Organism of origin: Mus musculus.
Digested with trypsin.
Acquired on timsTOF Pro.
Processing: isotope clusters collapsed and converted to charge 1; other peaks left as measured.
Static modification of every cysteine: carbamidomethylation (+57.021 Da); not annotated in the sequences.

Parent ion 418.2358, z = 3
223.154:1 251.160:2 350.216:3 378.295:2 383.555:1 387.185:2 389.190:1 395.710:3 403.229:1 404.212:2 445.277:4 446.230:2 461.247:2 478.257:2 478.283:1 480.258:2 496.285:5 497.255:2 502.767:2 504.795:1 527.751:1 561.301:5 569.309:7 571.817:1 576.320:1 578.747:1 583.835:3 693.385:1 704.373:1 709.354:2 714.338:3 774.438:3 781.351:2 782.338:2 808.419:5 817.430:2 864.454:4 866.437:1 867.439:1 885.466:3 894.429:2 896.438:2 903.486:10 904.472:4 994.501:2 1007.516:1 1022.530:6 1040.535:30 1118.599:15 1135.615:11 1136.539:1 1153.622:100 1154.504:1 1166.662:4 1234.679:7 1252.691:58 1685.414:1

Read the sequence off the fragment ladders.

In neutral form, the 3+ precursor at m/z 418.2358 has a mass of 1251.686 Da.

Starting from water plus a proton (19.018), the y series reads from the C-terminus:
y ion 445.277: +426.259 = a gap that this step does not resolve
y ion 774.438: +329.161 = a gap that this step does not resolve
y ion 903.486: +129.048 = E
y ion 1040.535: +137.049 = H
y ion 1153.622: +113.087 = L/I
From the last y ion up to MH+: 99.07 = V

Reading from the N-terminal end, the b series starts at a proton (1.007):
b ion 350.216: +349.209 = a gap that this step does not resolve
b ion 693.385: +343.169 = a gap that this step does not resolve
b ion 808.419: +115.034 = D
From the end of the b ladder to the whole peptide (MH+, less water): 426.26 = a gap that this step does not resolve

The complement of y 774.438 lies 214.12 from b 693.385: tentatively L/I + T, order unknown

From these steps alone: VLHE[214.12]D[426.259]. L is written for L/I.

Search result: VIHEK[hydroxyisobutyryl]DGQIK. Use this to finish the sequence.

Gap 214.12 -> K[hydroxyisobutyryl] (214.132)
Gap 426.259 -> GQIK (426.259)
Peptide mass: 1251.682 Da (calculated).

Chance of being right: 0.90
What each peak is: y9 1153.622; p 1252.691; y8 1040.535; y9-H2O 1135.615; y7 903.486; y8-H2O 1022.530; b6 808.419; y4 445.277; b3 350.216; y7-H2O 885.466; b6-H2O²⁺ 395.710; y6 774.438; b8²⁺ 497.255; b4-H2O 461.247; K[hydroxyisobutyryl]DG internal 387.185; b5 693.385